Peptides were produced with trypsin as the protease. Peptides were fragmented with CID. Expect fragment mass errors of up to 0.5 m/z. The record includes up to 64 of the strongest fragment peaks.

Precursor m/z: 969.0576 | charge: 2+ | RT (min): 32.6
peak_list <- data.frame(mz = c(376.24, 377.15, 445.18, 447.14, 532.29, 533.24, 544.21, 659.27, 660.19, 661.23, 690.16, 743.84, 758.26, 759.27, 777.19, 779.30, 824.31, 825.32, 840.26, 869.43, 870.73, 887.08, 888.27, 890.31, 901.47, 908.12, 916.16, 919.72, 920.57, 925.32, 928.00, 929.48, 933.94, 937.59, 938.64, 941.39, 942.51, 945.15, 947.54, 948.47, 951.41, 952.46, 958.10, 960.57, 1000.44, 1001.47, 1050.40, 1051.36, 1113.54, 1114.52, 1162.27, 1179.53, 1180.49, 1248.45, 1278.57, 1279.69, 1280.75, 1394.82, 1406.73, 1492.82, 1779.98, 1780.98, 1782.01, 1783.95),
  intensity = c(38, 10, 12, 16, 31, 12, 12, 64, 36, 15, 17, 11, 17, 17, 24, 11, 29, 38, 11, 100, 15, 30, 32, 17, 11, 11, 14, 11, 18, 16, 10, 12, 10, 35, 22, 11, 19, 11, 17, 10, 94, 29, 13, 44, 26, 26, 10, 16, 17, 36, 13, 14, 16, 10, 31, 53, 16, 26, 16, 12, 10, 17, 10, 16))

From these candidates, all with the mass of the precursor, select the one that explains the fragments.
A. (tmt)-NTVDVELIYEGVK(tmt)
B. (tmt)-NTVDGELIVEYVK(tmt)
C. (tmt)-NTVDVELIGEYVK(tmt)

Result: A, (tmt)-NTVDVELIYEGVK(tmt). b and y ions that find a matching peak: 16 for A, 7 for B and 14 for C.

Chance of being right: 0.99
Explained peaks: y1 at 376.24, y1+i at 377.15, b2 at 445.18, y3 at 532.29, y3+i at 533.24, b3 at 544.21, b4 at 659.27, b4+i at 660.19, b5 at 758.26, y5 at 824.31, b6-18 at 869.43, y6 at 937.59, y6+i at 938.64, b7 at 1000.44, y7 at 1050.40, b8 at 1113.54, y8 at 1179.53, y9 at 1278.57, y11 at 1492.82